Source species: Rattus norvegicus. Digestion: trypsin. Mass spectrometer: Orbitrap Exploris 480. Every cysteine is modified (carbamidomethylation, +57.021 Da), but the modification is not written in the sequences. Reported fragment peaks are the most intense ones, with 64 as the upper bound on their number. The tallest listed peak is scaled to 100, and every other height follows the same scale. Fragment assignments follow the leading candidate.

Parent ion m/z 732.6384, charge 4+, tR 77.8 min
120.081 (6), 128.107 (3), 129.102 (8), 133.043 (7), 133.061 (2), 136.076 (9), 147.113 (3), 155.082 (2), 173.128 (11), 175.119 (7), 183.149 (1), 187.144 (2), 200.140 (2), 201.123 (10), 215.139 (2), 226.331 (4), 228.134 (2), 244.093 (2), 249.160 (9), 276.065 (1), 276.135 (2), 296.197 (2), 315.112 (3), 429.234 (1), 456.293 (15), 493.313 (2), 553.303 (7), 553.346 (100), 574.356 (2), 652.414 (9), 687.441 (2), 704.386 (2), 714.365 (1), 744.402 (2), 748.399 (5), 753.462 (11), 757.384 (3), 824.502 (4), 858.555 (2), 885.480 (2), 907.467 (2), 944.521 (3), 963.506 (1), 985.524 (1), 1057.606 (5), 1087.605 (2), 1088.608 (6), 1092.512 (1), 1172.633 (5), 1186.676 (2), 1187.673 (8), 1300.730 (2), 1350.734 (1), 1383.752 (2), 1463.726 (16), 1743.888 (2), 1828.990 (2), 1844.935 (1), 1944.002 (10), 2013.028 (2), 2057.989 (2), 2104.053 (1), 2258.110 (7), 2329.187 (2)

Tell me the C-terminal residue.
Arginine, written R.

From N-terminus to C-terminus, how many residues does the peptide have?
Residues: 26.

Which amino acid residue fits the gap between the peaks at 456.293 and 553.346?
That is a gap of 97.053, so it matches proline (P) (residue mass 97.053).

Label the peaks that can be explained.
175.119 [y1 +R], 456.293 [y4 +PAI], 553.346 [y5 +P], 652.414 [y6 +V], 753.462 [y7 +T], 824.502 [y8 +A], 201.123 [b2 +VT], 429.234 [b4 +LD], 748.399 [b6 +YR], 944.521 [b8 +PV], 1057.606 [b9 +I], 1172.633 [b10 +D], 1300.730 [b11 +K], 1828.990 [b16], 1944.002 [b17 +D], 2104.053 [b18 +C], 296.197 [b3-H2O], 1383.752 [b12-H2O], 963.506 [b17-H2O++], 2258.110 [b20-H2O], 173.128 [a2], 187.144 [internal TL-CO], 200.140 [internal LN-CO], 215.139 [internal TL], 228.134 [internal LN], 244.093 [internal NE], 276.065 [internal DC], 133.043 [imm(C(cam))], 136.076 [imm(Y)]

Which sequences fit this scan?
VTLDYRPVIDKTLNEADCATVPPAIR
Conf.: secure
Also possible: none close

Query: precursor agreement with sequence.
The calculated m/z equals 732.6378; accordingly, the error equals +0.8 ppm.